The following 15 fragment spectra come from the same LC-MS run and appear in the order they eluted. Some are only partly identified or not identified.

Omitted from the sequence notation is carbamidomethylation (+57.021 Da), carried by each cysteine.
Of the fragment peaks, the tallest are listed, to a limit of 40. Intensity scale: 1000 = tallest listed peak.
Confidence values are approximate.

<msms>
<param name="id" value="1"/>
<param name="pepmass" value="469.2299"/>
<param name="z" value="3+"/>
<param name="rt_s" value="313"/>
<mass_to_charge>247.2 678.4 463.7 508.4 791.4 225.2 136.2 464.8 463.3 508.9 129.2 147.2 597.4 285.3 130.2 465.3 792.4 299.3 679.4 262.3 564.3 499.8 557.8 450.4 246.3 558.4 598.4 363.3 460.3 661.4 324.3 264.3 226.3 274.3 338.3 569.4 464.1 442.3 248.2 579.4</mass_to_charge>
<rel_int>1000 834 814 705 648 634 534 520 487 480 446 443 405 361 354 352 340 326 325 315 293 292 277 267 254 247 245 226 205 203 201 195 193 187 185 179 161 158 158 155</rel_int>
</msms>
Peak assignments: {"y1+": 147.2, "y2+": 262.3, "y3+": 363.3, "y4+": 450.4, "y5+": 564.3, "y6+": 678.4, "y7+": 791.4, "y9++": 508.4, "y10++": 557.8, "y1-H2O+": 129.2, "y6-NH3+": 661.4, "b2-H2O+": 274.3, "b4-H2O+": 460.3, "b5-H2O+": 597.4, "a2+": 264.3, "p-H2O+++": 463.7, "Y immonium": 136.2, "y6+ iso1": 679.4, "y7+ iso1": 792.4}
Shortlist:
- QYVSHINNSTDK (high, 99%)
Precursor mass error: +3.2 ppm | Measured neutral mass: 1404.668 Da

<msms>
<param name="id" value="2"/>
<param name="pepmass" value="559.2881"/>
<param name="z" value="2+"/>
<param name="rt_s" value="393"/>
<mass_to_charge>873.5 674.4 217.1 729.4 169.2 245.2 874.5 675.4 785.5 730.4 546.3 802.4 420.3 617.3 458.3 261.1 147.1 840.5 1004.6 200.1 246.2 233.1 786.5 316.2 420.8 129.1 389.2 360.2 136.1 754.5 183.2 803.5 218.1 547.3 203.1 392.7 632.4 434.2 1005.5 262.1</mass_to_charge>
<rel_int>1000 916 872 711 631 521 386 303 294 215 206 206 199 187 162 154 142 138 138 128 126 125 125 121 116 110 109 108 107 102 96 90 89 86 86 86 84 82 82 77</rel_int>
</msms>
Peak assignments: {"y1+": 147.1, "y2+": 261.1, "y3+": 389.2, "y5+": 617.3, "y7+": 802.4, "y8++": 458.3, "b2+": 203.1, "b3+": 316.2, "b7+": 729.4, "y1-H2O+": 129.1, "y7-H2O++": 392.7, "b8-NH3+": 840.5, "b7+ iso1": 730.4, "y7+ iso1": 803.5}
Shortlist:
- MAIANVEQNK (high, 99%)
Precursor mass error: +1.7 ppm | Measured neutral mass: 1116.562 Da

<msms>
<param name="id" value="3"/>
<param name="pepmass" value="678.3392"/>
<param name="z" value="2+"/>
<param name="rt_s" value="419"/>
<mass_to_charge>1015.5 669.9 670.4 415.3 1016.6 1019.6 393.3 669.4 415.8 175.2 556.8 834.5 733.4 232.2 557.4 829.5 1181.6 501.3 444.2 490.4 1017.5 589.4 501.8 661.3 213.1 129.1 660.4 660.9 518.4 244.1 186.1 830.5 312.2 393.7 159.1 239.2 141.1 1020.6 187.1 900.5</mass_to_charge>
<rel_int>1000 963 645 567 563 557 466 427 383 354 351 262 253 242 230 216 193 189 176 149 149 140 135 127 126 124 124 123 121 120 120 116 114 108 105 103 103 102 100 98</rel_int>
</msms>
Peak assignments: {"y1+": 175.2, "y4+": 444.2, "y7++": 393.3, "y8+": 900.5, "y10++": 556.8, "b2+": 244.1, "b11+": 1181.6, "p-H2O++": 669.4}
Shortlist:
- QDLVDNARPGDR (fairly high, 90%)
Precursor mass error: +3.6 ppm | Measured neutral mass: 1354.664 Da

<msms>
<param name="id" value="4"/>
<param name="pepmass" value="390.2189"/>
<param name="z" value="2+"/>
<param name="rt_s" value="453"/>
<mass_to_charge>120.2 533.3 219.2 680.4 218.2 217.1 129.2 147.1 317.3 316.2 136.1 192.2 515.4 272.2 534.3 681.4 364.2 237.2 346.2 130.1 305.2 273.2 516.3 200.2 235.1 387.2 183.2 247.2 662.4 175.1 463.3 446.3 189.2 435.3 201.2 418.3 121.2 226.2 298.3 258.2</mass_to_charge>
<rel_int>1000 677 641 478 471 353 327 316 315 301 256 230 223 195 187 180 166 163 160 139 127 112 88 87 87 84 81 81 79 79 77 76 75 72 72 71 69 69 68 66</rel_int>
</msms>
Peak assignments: {"y1+": 147.1, "y2+": 218.2, "y3+": 317.3, "y4+": 446.3, "y5+": 533.3, "y6+": 680.4, "b2+": 247.2, "b4+": 463.3, "y1-H2O+": 129.2, "y2-H2O+": 200.2, "y5-H2O+": 515.4, "y5-H2O++": 258.2, "y6-H2O+": 662.4, "b3-H2O+": 316.2, "a2+": 219.2, "a4+": 435.3, "F immonium": 120.2, "y5+ iso1": 534.3, "y6+ iso1": 681.4}
Shortlist:
- VFSEVAK (high, 99%)
Precursor mass error: +1.0 ppm | Measured neutral mass: 778.423 Da

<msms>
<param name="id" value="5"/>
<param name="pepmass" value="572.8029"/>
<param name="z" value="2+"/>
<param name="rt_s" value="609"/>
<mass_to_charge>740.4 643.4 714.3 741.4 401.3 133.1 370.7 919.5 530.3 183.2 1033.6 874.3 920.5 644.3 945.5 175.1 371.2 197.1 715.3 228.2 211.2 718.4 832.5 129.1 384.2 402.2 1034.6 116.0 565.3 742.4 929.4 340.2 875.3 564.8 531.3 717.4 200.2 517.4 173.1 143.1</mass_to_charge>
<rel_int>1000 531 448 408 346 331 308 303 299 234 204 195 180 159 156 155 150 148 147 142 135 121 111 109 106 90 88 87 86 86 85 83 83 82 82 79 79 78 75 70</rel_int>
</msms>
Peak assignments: {"y1+": 175.1, "y6+": 717.4, "y8+": 945.5, "b2+": 200.2, "b2-NH3+": 183.2}
Shortlist:
- AQVEILSDNR (fairly high, 90%)
Precursor mass error: +2.5 ppm | Measured neutral mass: 1143.591 Da

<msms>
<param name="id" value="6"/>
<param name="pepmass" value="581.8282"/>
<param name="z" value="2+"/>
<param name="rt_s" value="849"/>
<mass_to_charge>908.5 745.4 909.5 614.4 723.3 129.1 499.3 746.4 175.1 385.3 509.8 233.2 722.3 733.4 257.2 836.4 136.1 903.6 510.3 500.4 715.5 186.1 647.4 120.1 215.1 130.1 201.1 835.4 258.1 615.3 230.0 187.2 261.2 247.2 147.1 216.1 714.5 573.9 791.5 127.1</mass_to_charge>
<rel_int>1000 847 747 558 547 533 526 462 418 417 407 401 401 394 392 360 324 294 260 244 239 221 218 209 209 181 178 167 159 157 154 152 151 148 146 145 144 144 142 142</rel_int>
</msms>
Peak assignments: {"y1+": 147.1, "y2+": 261.2, "y7+": 835.4, "y1-H2O+": 129.1, "b6-H2O+": 714.5, "b6-NH3+": 715.5, "F immonium": 120.1}
Shortlist:
- LLTEQFGINK (fairly high, 85%)
- FISTPATVAQK (very low, 5%)
Precursor mass error: +2.1 ppm | Measured neutral mass: 1161.642 Da

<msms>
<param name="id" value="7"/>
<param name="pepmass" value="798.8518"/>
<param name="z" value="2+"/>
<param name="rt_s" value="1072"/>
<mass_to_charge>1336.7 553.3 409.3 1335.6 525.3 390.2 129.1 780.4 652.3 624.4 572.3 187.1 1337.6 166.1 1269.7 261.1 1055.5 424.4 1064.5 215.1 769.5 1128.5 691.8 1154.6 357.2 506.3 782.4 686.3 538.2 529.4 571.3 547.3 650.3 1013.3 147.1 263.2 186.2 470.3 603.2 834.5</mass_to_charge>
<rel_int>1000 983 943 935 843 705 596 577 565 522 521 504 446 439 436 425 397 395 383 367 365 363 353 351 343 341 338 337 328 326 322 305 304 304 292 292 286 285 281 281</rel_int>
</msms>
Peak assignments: {"y1+": 166.1, "y5+": 624.4, "b5+": 470.3, "b6+": 571.3, "b7+": 686.3, "b6-H2O+": 553.3}
Shortlist:
- AVDIATDTEGEETVM[+15.9949] (fairly high, 90%)
Precursor mass error: +1.1 ppm | Measured neutral mass: 1595.689 Da

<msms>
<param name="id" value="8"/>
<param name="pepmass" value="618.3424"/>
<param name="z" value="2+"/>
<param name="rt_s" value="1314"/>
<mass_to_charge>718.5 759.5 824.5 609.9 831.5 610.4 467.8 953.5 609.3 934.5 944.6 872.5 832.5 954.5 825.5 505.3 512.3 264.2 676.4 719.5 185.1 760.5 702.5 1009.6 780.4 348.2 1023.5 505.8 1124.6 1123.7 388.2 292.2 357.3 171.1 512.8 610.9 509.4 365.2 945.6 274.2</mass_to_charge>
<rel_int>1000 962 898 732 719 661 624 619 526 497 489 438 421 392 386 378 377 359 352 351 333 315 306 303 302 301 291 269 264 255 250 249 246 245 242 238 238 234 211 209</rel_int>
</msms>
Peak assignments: {"y7+": 718.5, "y8+": 831.5, "y9+": 944.6, "b2+": 292.2, "b3-NH3+": 388.2, "a2+": 264.2, "b2-H2O+ or y5++": 274.2, "p-H2O++": 609.3, "y7+ iso1": 719.5, "y8+ iso1": 832.5, "y9+ iso1": 945.6}
Shortlist:
- QYILGNSTALR (fairly high, 90%)
Precursor mass error: +2.6 ppm | Measured neutral mass: 1234.670 Da

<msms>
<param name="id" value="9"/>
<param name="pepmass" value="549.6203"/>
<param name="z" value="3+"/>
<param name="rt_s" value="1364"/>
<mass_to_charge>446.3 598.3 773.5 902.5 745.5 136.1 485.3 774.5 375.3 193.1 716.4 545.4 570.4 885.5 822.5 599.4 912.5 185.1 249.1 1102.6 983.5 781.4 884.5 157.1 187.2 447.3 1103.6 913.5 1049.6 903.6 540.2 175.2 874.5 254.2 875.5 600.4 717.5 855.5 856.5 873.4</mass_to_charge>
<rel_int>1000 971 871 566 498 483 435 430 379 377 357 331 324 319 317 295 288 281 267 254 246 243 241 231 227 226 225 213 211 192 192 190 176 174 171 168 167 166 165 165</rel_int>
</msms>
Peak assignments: {"y1+": 175.2, "y3+": 375.3, "y4+": 446.3, "y5+": 545.4, "y7+": 716.4, "y8+": 773.5, "y9+": 902.5, "y10+": 1049.6, "b2+": 254.2, "b4+": 485.3, "b5+": 598.3, "b6+": 745.5, "b7+": 874.5, "b10+": 1102.6, "y1-H2O+": 157.1, "y9-H2O+": 884.5, "a5+": 570.4, "y4+ iso1": 447.3, "b5+ iso1": 599.4, "y7+ iso1": 717.5, "y8+ iso1": 774.5, "y9+ iso1": 903.6, "b10+ iso1": 1103.6}
Shortlist:
- RPACIFEGGNVALSR (high, 99%)
Precursor mass error: +1.9 ppm | Measured neutral mass: 1645.839 Da

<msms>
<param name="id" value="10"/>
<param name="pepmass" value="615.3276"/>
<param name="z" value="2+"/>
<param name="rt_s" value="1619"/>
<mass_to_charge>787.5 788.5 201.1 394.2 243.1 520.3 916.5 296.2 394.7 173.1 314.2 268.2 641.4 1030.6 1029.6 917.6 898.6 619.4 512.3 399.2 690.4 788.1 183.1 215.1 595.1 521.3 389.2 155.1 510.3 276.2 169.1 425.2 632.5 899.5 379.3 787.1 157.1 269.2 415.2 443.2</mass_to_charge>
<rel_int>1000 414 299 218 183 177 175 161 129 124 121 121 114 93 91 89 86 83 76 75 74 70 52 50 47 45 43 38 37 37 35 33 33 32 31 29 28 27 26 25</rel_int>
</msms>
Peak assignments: {"y2+": 276.2, "y3+": 389.2, "y4+": 520.3, "y5+": 619.4, "y6+": 690.4, "y7+": 787.5, "y7++": 394.2, "y8+": 916.5, "y9+": 1029.6, "b2+": 201.1, "b3+": 314.2, "b4+": 443.2, "y8-H2O+": 898.6, "b2-H2O+": 183.1, "b3-H2O+": 296.2, "b4-H2O+": 425.2, "a2+": 173.1, "a4+": 415.2, "a5+": 512.3, "y4+ iso1": 521.3, "y8+ iso1": 917.6}
Shortlist:
- EALEPAVMLEK (high, 99%)
Precursor mass error: +2.7 ppm | Measured neutral mass: 1228.641 Da

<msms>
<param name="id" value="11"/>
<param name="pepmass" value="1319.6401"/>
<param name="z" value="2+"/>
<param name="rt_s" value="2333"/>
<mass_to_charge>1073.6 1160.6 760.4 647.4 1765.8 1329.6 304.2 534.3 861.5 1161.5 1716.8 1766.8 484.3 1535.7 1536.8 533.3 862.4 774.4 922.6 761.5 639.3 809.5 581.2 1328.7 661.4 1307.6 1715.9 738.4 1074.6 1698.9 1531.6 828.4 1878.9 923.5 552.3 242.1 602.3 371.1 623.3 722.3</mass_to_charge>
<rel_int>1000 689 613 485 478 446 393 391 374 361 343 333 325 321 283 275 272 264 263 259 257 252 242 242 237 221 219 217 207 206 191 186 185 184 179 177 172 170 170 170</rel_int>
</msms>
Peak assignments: {"y2+": 304.2, "y4+": 533.3, "y5+": 661.4, "y6+": 774.4, "y7+": 861.5, "y9+": 1073.6, "y10+": 1160.6, "y11+": 1307.6, "y13+": 1535.7, "y15+": 1765.8, "y16+": 1878.9, "b4+": 484.3, "b5+": 647.4, "b6+": 760.4, "b6+ iso1": 761.5, "y9+ iso1": 1074.6, "y10+ iso1": 1161.5, "y13+ iso1": 1536.8, "y15+ iso1": 1766.8}
Shortlist:
- ILQEYLITENNFSPDSLQNDER (high, 99%)
Precursor mass error: +3.7 ppm | Measured neutral mass: 2637.266 Da

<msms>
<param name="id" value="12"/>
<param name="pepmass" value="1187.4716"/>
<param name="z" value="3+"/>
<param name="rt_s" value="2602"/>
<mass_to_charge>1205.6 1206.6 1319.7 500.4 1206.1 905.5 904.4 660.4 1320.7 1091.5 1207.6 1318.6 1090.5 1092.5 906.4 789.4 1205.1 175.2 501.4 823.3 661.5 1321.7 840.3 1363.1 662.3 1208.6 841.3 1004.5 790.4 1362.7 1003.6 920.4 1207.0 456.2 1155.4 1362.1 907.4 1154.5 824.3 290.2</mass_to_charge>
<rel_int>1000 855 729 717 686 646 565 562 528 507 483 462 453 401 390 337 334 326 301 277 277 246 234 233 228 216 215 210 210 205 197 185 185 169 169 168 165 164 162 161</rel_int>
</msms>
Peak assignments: {"y1+": 175.2, "y2+": 290.2, "y4+": 500.4, "y5+": 660.4, "y6+": 789.4, "y7+": 904.4, "y8+": 1003.6, "y9+": 1090.5, "y10+": 1205.6, "y11+": 1318.6, "b7+": 840.3, "b7-NH3+": 823.3, "b8-NH3+": 920.4, "y4+ iso1": 501.4, "y5+ iso1": 661.5, "y6+ iso1": 790.4, "b7-NH3+ iso1": 824.3}
Shortlist:
- YNDDDGCPDTPGEGDSDFDGILDSVDECPLDR (fairly high, 90%)
Precursor mass error: +4.0 ppm | Measured neutral mass: 3559.393 Da

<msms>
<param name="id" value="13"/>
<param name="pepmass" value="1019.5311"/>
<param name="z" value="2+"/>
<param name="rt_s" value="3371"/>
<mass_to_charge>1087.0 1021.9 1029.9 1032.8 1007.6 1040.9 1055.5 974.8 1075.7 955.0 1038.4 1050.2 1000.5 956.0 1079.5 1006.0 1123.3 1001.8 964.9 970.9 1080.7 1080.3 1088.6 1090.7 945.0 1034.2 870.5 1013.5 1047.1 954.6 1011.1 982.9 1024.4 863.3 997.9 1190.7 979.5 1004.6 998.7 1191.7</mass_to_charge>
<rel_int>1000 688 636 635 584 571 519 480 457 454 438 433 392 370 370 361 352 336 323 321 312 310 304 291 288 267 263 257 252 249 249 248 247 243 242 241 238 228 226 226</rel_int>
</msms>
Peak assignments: {"y10+": 1190.7, "y10+ iso1": 1191.7}
Shortlist:
- QIDDQTFVQGLEYLIQK (low, 60%)
- another sequence or form (low, 40%)
Measured neutral mass: 2037.048 Da

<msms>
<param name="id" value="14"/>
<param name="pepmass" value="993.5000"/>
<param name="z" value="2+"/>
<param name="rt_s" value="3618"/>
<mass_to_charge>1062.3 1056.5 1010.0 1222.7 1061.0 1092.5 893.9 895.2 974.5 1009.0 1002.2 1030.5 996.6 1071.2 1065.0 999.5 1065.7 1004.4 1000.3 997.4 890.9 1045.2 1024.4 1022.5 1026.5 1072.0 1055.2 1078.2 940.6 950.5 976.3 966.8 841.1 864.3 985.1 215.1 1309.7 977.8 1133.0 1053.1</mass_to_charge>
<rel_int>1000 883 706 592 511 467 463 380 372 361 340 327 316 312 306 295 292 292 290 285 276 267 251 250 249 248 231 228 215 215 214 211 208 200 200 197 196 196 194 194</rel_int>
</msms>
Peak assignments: {"y11+": 1222.7, "y12+": 1309.7, "b2+": 215.1}
Shortlist:
- DVISDFSPSLILCAFSSK (low, 60%)
- another sequence or form (low, 40%)
Measured neutral mass: 1984.985 Da

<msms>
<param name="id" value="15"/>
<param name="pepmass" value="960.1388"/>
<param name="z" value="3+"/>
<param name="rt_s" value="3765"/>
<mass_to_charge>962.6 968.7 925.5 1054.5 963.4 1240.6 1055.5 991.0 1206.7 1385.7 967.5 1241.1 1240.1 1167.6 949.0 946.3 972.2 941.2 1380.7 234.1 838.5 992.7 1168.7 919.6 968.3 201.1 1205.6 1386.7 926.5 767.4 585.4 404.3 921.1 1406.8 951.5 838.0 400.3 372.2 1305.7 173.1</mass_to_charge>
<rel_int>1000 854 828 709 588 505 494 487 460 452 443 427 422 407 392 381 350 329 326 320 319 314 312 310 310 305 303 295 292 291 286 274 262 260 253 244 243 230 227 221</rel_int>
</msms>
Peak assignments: {"y2+": 234.1, "y4+": 404.3, "y7+": 767.4, "y8+": 838.5, "y9+": 925.5, "y10+": 1054.5, "y11+": 1167.6, "y13+": 1385.7, "b6+": 585.4, "b14+": 1380.7, "b13-H2O+": 1305.7, "b19-H2O++": 968.7, "y9+ iso1": 926.5, "y10+ iso1": 1055.5, "y11+ iso1": 1168.7, "y13+ iso1": 1386.7}
Shortlist:
- LGPVAFFSQSGTMGISMLESADTFGLSK (fairly high, 90%)
Precursor mass error: +0.6 ppm | Measured neutral mass: 2877.395 Da

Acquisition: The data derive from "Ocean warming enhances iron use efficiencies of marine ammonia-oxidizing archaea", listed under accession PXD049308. The sample analysed here came from Nitrosopumilus maritimus SCM1. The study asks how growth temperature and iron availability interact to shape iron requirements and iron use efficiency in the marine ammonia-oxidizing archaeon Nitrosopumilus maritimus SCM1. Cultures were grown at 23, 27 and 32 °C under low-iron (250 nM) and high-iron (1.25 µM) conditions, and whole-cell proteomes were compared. Cleavage enzyme: trypsin. The data come from Orbitrap Fusion. MS2 resolution: low (0.5 m/z tolerance).